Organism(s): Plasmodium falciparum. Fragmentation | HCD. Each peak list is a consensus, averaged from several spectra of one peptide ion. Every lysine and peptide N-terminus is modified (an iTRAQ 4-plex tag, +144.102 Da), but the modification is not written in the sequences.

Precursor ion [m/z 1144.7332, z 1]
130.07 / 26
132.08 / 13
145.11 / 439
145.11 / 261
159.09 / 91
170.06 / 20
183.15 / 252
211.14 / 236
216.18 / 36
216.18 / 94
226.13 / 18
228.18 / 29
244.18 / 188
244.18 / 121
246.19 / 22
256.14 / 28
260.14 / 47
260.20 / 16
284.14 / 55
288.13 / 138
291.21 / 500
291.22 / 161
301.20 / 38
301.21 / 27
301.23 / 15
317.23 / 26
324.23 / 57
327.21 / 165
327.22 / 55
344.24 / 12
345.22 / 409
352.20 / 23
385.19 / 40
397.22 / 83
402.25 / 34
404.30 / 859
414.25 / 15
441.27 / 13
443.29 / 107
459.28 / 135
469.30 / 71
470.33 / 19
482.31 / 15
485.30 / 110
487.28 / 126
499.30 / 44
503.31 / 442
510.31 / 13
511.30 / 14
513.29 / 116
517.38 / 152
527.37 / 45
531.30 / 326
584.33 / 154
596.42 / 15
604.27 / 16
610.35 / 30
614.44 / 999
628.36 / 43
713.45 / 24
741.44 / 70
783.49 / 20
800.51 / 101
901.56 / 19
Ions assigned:
- tag ion, 145.11
- immonium W, 159.09
- int PI-CO, 183.15
- int PI, 211.14
- a1, 216.18
- b1, 244.18
- int WP-CO, 256.14
- int TW-CO, 260.14
- int WP, 284.14
- int TW, 288.13
- y1, 291.21
- a2, 317.23
- int PIL, 324.23
- b2, 345.22
- int TWP, 385.19
- int WPI, 397.22
- y2, 404.30
- a3, 503.31
- int WPIL, 510.31
- y3, 517.38
- b3, 531.30
- y4-H2O, 596.42
- b4-H2O, 610.35
- y4, 614.44
- b4, 628.36
- a5, 713.45
- b5, 741.44
- y5-NH3, 783.49
- y5, 800.51
- y6, 901.56
Candidates:
1) VTWPILK: 99%
Mods: only the fixed ones
Order not fixed by the main ion series: none